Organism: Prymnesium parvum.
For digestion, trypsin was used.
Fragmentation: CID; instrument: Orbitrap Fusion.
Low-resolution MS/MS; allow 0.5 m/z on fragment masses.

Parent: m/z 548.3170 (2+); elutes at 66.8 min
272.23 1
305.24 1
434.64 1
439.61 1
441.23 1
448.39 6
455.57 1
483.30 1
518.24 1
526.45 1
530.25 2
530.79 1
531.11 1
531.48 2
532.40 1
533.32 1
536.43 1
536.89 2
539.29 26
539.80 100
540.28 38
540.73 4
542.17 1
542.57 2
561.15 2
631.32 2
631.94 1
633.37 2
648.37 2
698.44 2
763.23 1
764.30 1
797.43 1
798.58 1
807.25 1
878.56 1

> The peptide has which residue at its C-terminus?
K, lysine.

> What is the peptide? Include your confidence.
QGIVHIPFGK (99%)

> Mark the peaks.
448.39 is y4, 539.29 is precursor-H2O++, 540.28 is precursor-NH3++, 631.32 is b6-NH3, 648.37 is b6